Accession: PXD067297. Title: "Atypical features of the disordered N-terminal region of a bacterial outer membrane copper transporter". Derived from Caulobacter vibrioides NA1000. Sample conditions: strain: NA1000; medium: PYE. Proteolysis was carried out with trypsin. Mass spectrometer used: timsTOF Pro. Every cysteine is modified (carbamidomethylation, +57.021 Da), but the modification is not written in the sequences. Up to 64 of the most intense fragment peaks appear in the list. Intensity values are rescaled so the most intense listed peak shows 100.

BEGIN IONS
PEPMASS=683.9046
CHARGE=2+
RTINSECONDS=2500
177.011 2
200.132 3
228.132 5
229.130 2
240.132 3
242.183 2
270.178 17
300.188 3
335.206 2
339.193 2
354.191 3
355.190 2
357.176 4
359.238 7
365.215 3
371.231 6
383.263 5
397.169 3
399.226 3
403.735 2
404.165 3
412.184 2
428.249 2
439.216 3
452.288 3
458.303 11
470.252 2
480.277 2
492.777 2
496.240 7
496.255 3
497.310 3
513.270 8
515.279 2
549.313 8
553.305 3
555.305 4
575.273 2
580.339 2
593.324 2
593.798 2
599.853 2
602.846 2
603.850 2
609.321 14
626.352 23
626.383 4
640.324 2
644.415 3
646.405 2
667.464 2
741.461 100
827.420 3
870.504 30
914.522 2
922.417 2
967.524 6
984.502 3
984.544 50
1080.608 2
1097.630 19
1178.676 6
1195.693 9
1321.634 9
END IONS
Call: GIVLNEPSVVALR
Est. probability: 0.99
Molecular formula: C61H107N17O18; Monoisotopic mass: 1365.7980 Da; Error: -2.5 ppm; Explained intensity: 72%; Bond coverage: 7 of 12; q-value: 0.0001; Source protein: Cell shape-determining protein MreB (mreB, A0A0H3C7V4); Organism: Caulobacter vibrioides
Annotated peaks: int(LN) (228.132), a3 (242.183), b3 (270.178), int(LNE) (357.176), y3 (359.238), y7²⁺ (371.231), b4 (383.263), y4 (458.303), b5-NH3 (480.277), y9²⁺ (492.777), b5 (497.310), y10²⁺ (549.313), b6-NH3 (609.321), b6 (626.352), y6 (644.415), y7 (741.461), y8 (870.504), y9-NH3 (967.524), y9 (984.544), y10-NH3 (1080.608), y10 (1097.630), y11-H2O (1178.676)